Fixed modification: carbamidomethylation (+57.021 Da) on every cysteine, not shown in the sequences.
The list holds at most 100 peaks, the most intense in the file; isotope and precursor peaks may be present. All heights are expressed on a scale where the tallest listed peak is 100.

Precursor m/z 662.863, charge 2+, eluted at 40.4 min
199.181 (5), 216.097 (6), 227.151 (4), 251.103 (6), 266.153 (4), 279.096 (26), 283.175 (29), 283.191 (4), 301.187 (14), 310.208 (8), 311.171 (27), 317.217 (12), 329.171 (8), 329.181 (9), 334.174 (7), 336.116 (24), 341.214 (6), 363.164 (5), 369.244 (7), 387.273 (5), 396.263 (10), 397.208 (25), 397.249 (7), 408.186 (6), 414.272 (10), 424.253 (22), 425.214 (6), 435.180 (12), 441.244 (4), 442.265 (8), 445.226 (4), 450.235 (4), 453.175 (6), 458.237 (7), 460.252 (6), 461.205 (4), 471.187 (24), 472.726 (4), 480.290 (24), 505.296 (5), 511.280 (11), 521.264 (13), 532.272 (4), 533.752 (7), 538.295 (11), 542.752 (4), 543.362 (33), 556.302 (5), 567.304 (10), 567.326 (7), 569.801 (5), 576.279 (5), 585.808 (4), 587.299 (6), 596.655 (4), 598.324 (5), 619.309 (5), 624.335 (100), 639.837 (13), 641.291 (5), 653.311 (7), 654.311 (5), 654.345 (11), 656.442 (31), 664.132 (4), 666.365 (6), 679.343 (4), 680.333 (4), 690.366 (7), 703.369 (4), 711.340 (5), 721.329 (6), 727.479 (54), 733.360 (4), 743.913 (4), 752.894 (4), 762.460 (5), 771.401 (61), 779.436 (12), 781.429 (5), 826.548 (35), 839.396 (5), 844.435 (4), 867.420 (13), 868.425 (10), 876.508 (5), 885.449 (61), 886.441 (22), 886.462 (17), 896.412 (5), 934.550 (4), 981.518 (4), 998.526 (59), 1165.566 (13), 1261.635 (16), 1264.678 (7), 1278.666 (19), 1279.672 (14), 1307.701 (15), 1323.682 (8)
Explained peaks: a2 at 251.103, b2 at 279.096, b3 at 336.116, y3 at 387.273, y5 at 543.362, precursor-17^2+ at 654.345, y6 at 656.442, y7 at 727.479, y8 at 826.548, b8 at 839.396
What it could be:
* YDGYVALGVVIR	high, 99%
Calculated mass: 1323.7187 Da; Explained intensity: 18%; Bond coverage: 8 of 11; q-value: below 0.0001; Protein: 6,7-dimethyl-8-ribityllumazine synthase 2 (ribH2, Q9A8J4); Position in protein: 68-79; Organism: Caulobacter vibrioides; Order not fixed by the main ion series: Y1-D2, V10-R12
Another precursor seems to contribute: GGTLLNFGSYGLK (2+), giving b3 at 216.097, y3 at 317.217, b4 at 329.181, b5 at 442.265, y6 at 624.335, y7 at 771.401, y8 at 885.449, y9 at 998.526

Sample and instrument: The sample material stems from Caulobacter vibrioides NA1000. The sample: strain: NA1000; material: whole cells. Digestion of the proteins employed trypsin. Spectra were acquired on timsTOF Pro.